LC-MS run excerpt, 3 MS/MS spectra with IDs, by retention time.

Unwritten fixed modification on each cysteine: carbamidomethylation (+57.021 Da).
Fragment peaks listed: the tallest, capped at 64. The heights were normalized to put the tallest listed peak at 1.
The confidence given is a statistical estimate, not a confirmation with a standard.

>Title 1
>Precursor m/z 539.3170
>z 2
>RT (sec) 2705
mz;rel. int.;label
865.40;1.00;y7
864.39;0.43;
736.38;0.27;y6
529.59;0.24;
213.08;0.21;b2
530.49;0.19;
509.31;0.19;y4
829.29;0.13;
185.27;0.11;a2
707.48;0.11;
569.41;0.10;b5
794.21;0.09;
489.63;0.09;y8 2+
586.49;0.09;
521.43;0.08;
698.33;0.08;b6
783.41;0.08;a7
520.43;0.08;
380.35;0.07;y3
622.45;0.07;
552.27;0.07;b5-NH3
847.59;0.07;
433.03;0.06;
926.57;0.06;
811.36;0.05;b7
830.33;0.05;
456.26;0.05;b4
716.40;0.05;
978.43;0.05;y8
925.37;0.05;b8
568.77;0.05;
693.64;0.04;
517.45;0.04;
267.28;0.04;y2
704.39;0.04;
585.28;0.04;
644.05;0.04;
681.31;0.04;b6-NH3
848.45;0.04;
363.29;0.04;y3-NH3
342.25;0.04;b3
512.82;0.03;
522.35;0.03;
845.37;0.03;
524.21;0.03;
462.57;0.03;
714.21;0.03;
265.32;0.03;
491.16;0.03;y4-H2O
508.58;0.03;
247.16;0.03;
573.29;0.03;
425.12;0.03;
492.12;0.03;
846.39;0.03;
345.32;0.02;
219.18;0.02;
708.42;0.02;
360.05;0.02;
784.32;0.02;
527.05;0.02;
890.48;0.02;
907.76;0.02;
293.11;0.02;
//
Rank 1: VLENIELNK[Label:13C(6)] [near certain]

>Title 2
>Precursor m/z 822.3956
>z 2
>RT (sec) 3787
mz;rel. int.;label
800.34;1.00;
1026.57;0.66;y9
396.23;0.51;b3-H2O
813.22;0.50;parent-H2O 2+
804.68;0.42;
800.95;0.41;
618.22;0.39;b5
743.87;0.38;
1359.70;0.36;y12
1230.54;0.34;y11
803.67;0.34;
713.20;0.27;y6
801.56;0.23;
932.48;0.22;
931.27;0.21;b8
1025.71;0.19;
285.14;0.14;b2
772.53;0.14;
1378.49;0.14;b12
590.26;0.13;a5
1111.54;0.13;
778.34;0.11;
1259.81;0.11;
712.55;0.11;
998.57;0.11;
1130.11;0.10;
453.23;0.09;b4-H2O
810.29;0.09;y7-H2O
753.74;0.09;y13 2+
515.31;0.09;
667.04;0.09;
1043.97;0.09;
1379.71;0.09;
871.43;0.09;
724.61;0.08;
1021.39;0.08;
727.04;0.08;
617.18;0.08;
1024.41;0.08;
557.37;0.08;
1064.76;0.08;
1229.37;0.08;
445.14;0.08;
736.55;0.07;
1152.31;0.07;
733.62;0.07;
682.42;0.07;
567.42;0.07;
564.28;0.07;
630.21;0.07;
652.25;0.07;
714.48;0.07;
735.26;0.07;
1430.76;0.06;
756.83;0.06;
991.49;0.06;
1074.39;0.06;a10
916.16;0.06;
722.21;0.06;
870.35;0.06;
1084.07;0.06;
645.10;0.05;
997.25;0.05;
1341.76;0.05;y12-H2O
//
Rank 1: HFEGFPTDGNFELK[Label:13C(6)] [very likely]

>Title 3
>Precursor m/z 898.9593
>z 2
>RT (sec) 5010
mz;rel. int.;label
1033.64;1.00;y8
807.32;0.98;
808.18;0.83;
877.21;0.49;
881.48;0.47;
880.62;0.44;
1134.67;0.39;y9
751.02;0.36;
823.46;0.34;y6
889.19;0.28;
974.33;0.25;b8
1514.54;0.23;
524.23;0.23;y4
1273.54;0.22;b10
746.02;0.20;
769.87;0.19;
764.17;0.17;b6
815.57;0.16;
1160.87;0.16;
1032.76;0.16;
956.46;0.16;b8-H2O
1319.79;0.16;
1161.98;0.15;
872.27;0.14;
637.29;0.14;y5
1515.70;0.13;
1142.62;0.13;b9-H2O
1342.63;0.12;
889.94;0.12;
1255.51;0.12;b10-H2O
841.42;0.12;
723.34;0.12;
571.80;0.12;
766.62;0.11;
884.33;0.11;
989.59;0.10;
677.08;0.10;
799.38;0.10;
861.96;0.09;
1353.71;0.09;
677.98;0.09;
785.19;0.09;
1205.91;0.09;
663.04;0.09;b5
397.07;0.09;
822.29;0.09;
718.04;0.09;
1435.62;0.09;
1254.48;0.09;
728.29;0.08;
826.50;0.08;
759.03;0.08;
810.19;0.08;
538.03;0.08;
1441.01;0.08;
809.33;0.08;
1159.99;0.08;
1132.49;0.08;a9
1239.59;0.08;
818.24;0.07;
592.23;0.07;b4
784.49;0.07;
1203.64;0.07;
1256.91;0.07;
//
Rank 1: FWEEATPIWITNQR[Label:13C(6)] [very likely]

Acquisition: The analysed material came from Mus musculus. Recorded for this sample: strain: TtT/GF; material: cultured cells; silac mix: vehicle (light) and SB431542 TGFβ receptor I inhibitor (heavy); fraction: fraction 4. Proteins were proteolysed with trypsin. MS/MS acquired on LTQ Orbitrap. MS2 resolution: low (0.5 m/z tolerance).